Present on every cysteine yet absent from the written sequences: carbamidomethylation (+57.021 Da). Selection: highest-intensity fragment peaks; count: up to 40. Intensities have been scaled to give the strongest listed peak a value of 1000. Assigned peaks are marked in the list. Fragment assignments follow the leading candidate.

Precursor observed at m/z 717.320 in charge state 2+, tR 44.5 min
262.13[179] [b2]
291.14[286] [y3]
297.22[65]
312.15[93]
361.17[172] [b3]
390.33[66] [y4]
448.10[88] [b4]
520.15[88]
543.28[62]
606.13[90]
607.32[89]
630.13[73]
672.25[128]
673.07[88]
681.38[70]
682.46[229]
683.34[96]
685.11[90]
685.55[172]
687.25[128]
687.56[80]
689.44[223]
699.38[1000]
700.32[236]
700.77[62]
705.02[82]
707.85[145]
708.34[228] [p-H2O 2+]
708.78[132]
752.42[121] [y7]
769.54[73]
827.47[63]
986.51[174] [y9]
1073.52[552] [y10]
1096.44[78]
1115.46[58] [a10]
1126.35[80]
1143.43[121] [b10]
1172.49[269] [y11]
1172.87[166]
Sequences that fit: {"NM[Oxidation]VSSM[Oxidation]FNTVSGK": "secure, 99%"}
Molecular formula: C58H96N16O22S2 | Share of listed intensity explained: 37% | Bonds covered: 6 of 12 | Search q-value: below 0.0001 | Protein: UDP-glucose 6-dehydrogenase (AB1Y20_001704, A0AB34K8I3) | Residues whose order the peaks leave open: N1-M2, S5-M6, F7-T9, S11-K13

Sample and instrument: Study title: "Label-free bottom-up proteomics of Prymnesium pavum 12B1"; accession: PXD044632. Taxonomy: Prymnesium parvum. Sample conditions: strain: 12B1; material: lyophilized cell pellet; extract: tryptic peptides (urea/SDS lysate). The proteins underwent trypsin digestion. Spectra were recorded on Orbitrap Fusion using CID fragmentation. MS2 resolution: low (0.5 m/z tolerance).